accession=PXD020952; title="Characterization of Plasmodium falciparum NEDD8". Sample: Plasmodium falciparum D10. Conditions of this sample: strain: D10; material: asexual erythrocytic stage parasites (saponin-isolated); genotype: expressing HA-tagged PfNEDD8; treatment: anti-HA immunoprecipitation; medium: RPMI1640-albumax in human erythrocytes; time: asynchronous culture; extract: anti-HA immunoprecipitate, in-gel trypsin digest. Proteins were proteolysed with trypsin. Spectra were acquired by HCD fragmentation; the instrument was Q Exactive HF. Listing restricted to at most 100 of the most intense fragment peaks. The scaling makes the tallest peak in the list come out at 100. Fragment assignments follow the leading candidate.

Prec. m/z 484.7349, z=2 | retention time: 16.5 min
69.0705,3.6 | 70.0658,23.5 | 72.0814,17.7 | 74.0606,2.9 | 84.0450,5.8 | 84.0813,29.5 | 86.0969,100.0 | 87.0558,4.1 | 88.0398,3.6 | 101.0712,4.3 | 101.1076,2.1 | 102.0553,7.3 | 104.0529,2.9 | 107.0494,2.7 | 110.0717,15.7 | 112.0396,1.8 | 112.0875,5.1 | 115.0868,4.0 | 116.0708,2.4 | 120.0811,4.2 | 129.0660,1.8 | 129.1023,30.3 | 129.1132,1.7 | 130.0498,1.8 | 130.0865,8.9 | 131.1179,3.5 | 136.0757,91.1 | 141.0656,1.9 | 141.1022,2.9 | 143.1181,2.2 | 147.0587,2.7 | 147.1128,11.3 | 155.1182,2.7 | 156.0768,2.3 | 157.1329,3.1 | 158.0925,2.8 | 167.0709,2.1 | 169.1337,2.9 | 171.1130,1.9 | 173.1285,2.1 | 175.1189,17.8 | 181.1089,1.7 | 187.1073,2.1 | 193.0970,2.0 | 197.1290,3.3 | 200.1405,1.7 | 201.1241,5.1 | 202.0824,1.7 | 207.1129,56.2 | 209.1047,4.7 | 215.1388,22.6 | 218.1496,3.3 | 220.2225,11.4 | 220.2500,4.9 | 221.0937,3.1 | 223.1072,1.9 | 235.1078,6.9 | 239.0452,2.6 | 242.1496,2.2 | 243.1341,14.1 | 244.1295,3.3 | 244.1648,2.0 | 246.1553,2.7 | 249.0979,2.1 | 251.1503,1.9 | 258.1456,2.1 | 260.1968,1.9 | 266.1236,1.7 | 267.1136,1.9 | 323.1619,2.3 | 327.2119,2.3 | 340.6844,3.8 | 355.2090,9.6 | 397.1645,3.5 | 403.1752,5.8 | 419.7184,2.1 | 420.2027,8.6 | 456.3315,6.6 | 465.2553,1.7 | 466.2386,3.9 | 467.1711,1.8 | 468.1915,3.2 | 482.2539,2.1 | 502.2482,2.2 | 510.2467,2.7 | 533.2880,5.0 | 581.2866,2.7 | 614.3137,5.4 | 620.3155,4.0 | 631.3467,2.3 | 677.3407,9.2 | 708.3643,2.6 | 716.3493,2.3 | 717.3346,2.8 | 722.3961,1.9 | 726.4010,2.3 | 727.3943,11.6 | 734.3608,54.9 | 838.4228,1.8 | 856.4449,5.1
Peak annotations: 175.1189 [y1 +R]; 246.1553 [y2 +A]; 420.2027 [y3 +C[+71.0371]]; 533.2880 [y4 +I]; 620.3155 [y5 +S]; 677.3407 [y6 +G]; 734.3608 [y7 +G]; 235.1078 [b2 +AY]; 158.0925 [y1-NH3]; 403.1752 [y3-NH3]; 716.3493 [y7-H2O]; 717.3346 [y7-NH3]; 207.1129 [a2]; 173.1285 [internal SI-CO]; 193.0970 [internal YG-CO]; 201.1241 [internal SI]; 202.0824 [internal GGS]; 221.0937 [internal YG]; 258.1456 [internal GSI]; 86.0969 [imm L/I]; 112.0875 [imm R-NH3]; 129.1132 [imm R]; 136.0757 [imm Y]
Candidate: AYGGSIC[+71.0371]AR
Confidence: probable, 90%
PTMs: propionamide on C7 | Molecular formula: C40H65N13O13S | Bonds covered: 7 of 8 | Order not fixed by the main ion series: A1-Y2